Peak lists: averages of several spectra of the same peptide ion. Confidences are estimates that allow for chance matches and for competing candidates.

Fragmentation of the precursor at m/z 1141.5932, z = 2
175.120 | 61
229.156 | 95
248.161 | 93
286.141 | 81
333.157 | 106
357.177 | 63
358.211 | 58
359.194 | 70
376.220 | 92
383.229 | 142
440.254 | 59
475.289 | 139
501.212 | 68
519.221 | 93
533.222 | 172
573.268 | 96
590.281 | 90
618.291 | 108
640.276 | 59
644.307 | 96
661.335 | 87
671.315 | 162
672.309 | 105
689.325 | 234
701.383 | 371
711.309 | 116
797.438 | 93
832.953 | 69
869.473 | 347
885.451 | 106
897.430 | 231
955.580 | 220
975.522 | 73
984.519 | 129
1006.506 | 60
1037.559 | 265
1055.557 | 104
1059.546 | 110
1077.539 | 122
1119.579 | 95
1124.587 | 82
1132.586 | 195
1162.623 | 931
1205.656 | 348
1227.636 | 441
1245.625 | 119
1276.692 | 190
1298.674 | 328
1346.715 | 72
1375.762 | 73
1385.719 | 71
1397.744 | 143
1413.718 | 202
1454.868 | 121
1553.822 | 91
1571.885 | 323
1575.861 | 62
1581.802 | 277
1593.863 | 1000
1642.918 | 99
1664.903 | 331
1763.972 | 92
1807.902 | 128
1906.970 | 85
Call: FGQGEVAPVVAPAPAPAPEVQTK plus a sodium ion in place of a proton (+21.982 Da), site not determined - 99%
Peak identities:
m/z 1593.863: y16
m/z 1227.636: y12
m/z 1664.903: y17
m/z 1298.674: y13
m/z 689.325: b7
m/z 1132.586: p-H2O²⁺
m/z 671.315: b7-H2O
m/z 1397.744: y14
m/z 475.289: y4
m/z 984.519: b10
m/z 1807.902: b19
m/z 1059.546: y10
m/z 618.291: b6
m/z 333.157: b3
m/z 885.451: b9
m/z 672.309: b7-H2O isotope
m/z 1055.557: b11
m/z 644.307: internal PAPE(+21.98)VQ
m/z 797.438: y16²⁺
m/z 248.161: y2
m/z 519.221: b5
m/z 376.220: y3
m/z 1763.972: y18
m/z 661.335: a7
m/z 1906.970: b20
m/z 286.141: internal GEV
m/z 975.522: y20²⁺
m/z 359.194: y3-NH3
m/z 832.953: y17²⁺
m/z 501.212: b5-H2O
m/z 357.177: internal GEVA
m/z 1575.861: y16-H2O
m/z 358.211: y3-H2O

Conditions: Species sampled: Escherichia coli. Note that fragmentation was by HCD.